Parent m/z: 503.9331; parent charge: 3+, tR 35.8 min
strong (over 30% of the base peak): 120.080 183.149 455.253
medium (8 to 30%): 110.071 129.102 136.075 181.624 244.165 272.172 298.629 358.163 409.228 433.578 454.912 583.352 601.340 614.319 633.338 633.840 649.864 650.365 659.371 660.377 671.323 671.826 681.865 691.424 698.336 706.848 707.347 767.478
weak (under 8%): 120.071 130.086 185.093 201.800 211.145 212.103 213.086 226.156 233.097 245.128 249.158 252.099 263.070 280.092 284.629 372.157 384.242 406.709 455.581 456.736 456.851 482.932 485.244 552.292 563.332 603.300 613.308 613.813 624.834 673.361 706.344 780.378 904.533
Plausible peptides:
1) FPDM(ox)VHALKPNPK (0.99)
Molecular formula: C69H108N18O18S
Calculated monoisotopic mass: 1508.7810 Da
Share of listed intensity explained: 53%
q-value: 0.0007
Observed mass: 1508.777 Da
Order not fixed by the main ion series: D3-V5, A7-L8, P10-N11, P12-K13
Peak identities: Imm-H 110.071; Imm-F 120.080; y1-H2O 129.102; y1-NH3 130.086; y2-H2O 226.156; y2 244.165; b2 245.128; b6^2+ 372.157; y7^2+ 384.242; y12^3+ 454.912; y4 455.253; y5 583.352; y11-CH4SO^2+ 601.340; y11-NH3^2+ 624.834; y11^2+ 633.338; y11^2+ M+1 633.840; y12-CH4SO^2+ 649.864; y12-CH4SO^2+ M+1 650.365; y12-NH3^2+ 673.361; y12^2+ 681.865; y7 767.478; y8 904.533

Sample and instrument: Organism of origin: Arabidopsis thaliana. The sample: genotype: DCS2 overexpression (YFP tag); treatment: immunoprecipitation bait DCS2 (YFP tag). Proteolytic enzyme: trypsin. The instrument in this experiment was Orbitrap Fusion; ions were fragmented by HCD.